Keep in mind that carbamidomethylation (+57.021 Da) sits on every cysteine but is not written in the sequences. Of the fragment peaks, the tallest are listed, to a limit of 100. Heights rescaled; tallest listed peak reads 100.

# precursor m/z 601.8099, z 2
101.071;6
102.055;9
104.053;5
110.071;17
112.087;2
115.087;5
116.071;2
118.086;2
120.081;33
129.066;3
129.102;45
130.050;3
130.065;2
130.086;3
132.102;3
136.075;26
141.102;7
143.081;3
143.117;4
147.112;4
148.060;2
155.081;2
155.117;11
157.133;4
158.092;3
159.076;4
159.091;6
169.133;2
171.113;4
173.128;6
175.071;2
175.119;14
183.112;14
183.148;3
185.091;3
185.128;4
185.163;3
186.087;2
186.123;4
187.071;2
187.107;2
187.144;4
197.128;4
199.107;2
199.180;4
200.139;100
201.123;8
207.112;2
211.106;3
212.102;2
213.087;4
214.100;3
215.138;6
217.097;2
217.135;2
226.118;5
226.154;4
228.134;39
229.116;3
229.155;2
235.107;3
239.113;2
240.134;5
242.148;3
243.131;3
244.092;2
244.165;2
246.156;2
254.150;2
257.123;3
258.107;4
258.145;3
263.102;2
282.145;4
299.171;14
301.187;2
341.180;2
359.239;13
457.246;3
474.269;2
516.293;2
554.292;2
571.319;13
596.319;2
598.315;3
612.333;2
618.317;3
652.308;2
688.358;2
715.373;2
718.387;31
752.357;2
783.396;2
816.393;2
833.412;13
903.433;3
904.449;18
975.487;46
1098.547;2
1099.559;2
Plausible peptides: {"NIAADFPDLAR": 0.99}
Mods: none | Chemical formula: C53H83N15O17 | Matched intensity: 57% | Cleavages seen: 9 of 10
Ions assigned: 112.087 immonium R-NH3; 115.087 AA-CO internal; 120.081 immonium F; 143.081 AA internal; 157.133 IA-CO internal; 158.092 y1-NH3; 159.076 AD-CO internal; 175.119 y1; 185.091 PD-CO internal; 185.128 IA internal; 187.071 AD internal; 200.139 a2; 201.123 DL-CO internal; 211.106 b2-NH3; 213.087 PD internal; 228.134 b2; 229.116 DL internal; 235.107 DF-CO internal; 246.156 y2; 258.107 AAD internal; 263.102 DF internal; 282.145 b3-NH3; 299.171 b3; 359.239 y3; 474.269 y4; 554.292 y5-NH3; 571.319 y5; 718.387 y6; 816.393 y7-NH3; 833.412 y7; 904.449 y8; 975.487 y9

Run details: Sample species: Homo sapiens. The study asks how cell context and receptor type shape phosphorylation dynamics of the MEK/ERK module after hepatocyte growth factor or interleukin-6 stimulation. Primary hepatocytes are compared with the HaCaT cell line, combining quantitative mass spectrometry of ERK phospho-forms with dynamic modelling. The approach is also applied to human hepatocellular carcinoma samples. Acquired with HCD fragmentation.